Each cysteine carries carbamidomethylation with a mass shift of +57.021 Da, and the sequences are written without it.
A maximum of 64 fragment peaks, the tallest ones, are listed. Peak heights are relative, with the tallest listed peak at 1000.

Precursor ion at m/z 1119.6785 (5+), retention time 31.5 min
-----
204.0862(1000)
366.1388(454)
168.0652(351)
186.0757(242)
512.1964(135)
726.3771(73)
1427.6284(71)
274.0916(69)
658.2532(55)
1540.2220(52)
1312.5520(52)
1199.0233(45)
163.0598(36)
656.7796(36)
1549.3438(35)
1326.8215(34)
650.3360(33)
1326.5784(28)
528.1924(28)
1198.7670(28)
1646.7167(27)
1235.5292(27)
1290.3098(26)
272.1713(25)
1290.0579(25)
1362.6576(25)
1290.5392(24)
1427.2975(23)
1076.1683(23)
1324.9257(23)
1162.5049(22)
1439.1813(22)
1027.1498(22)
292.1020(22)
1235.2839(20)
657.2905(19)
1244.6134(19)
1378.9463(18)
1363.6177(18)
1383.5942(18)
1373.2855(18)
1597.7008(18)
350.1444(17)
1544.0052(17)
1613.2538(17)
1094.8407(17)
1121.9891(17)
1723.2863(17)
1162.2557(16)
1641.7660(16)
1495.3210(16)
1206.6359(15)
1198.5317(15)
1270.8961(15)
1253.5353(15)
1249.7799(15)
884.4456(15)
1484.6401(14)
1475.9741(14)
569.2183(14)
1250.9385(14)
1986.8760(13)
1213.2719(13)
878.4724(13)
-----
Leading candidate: AEIHGGSLIN[Glycan:HexNAc5Hex6Fuc1NeuAc2]LTWTAPGDDYDHGTAHK with an M+2 precursor
Estimated confidence: 90%
Alternatives: nothing close
Mods: an N-glycan of composition HexNAc5Hex6Fuc1NeuAc2 on N10
Theoretical neutral mass: 5591.3151 Da
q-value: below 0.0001
Observed mass: 5593.356 Da (M+2 peak)
Residues the ladder does not order: A1-I9, N10-T12, P16-D21, H22-K27
Matched peaks:
-----
204.0862(1000) <HexNAc>
366.1388(454) <HexHexNAc>
168.0652(351) <HexNAc-2H2O>
186.0757(242) <HexNAc-H2O>
512.1964(135) <HexHexNAcFuc>
726.3771(73) <none>
1427.6284(71) <none>
274.0916(69) <NeuAc-H2O>
658.2532(55) <none>
1540.2220(52) <Y1 2+>
1312.5520(52) <y_12>
1199.0233(45) <none>
163.0598(36) <none>
656.7796(36) <y_12 2+>
1549.3438(35) <none>
1326.8215(34) <none>
650.3360(33) <y_6>
1326.5784(28) <none>
528.1924(28) <Hex2HexNAc>
1198.7670(28) <none>
1646.7167(27) <none>
1235.5292(27) <none>
1290.3098(26) <none>
272.1713(25) <none>
1290.0579(25) <none>
1362.6576(25) <none>
1290.5392(24) <none>
1427.2975(23) <none>
1076.1683(23) <none>
1324.9257(23) <none>
1162.5049(22) <none>
1439.1813(22) <none>
1027.1498(22) <Y1 3+>
292.1020(22) <NeuAc>
1235.2839(20) <none>
657.2905(19) <none>
1244.6134(19) <none>
1378.9463(18) <none>
1363.6177(18) <none>
1383.5942(18) <y_13>
1373.2855(18) <none>
1597.7008(18) <none>
350.1444(17) <none>
1544.0052(17) <none>
1613.2538(17) <Y1+Fuc 2+>
1094.8407(17) <Y2 3+>
1121.9891(17) <none>
1723.2863(17) <none>
1162.2557(16) <none>
1641.7660(16) <Y2 2+>
1495.3210(16) <none>
1206.6359(15) <b_12>
1198.5317(15) <none>
1270.8961(15) <none>
1253.5353(15) <none>
1249.7799(15) <none>
884.4456(15) <none>
1484.6401(14) <y_14>
1475.9741(14) <none>
569.2183(14) <none>
1250.9385(14) <none>
1986.8760(13) <none>
1213.2719(13) <none>
878.4724(13) <b_9>
-----

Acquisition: Digestion protease: trypsin. The fragments were produced by HCD.